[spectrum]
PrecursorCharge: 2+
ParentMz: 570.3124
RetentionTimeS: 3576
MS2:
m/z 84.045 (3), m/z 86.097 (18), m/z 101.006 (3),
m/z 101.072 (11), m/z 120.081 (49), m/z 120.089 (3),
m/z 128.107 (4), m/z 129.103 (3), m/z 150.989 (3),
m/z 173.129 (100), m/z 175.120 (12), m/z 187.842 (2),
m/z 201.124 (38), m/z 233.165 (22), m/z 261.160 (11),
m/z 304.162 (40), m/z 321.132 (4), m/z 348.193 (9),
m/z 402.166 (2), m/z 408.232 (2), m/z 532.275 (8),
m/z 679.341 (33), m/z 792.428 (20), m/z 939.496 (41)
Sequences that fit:
1) TVFLFLDER [99%]
Theoretical neutral mass: 1138.6023 Da
Error: +7.0 ppm
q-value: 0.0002
Taxon: Dictyostelium discoideum
Annotation:
* 84.045 = E-H2O immonium
* 86.097 = L/I immonium
* 120.081 = F immonium
* 173.129 = a2
* 175.120 = y1
* 201.124 = b2
* 233.165 = int. FL-CO
* 261.160 = int. FL
* 304.162 = y2
* 348.193 = b3
* 402.166 = y3-NH3
* 408.232 = int. FLF
* 532.275 = y4
* 679.341 = y5
* 792.428 = y6
* 939.496 = y7

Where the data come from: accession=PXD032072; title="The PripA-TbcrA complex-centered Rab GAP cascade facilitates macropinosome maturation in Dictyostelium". The sample originates from Dictyostelium discoideum. The proteins had been digested by trypsin. Run on Q Exactive, fragmented with HCD.